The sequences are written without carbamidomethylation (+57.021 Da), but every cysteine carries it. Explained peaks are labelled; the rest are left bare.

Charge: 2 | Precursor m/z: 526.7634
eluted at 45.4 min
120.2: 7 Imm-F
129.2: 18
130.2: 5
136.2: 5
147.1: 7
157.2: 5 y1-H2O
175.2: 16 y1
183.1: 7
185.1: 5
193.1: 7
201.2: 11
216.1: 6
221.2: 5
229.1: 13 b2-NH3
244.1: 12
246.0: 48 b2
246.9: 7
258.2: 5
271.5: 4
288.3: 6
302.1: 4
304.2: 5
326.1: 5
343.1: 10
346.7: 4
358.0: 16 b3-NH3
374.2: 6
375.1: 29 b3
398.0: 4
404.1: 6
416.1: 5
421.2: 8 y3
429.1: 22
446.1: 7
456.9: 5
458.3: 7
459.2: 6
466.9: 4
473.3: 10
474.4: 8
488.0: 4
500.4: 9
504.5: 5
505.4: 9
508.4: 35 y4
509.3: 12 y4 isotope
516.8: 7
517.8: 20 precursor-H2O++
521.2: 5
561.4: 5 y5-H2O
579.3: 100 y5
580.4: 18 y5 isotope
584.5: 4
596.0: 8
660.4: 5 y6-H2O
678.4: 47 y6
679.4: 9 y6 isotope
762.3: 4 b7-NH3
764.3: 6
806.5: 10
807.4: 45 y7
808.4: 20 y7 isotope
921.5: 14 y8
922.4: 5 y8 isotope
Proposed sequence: MNEVASFVR
P(correct): 0.99
PTMs: none
Elemental formula: C45H73N13O14S
Monoisotopic mass: 1051.5121 Da
Precursor error: +0.2 ppm
Intensity explained: 62%
Backbone bonds with an ion: 7 of 8
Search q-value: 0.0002
From protein: Methionine--tRNA ligase (metG, A0AAX3WCV8)
Taxon: Methylorubrum extorquens
Order not fixed by the main ion series: F7-V8

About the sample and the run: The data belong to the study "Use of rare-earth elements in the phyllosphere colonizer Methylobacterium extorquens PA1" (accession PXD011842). The analysed material came from Methylorubrum extorquens PA1. Experimental condition: strain: PA1; material: bacterial cells; setting: in planta (Arabidopsis thaliana phyllosphere). The peptides come from proteins digested with trypsin. MS instrument: Orbitrap Fusion | fragmentation: HCD. Expect fragment mass errors of up to 0.5 m/z.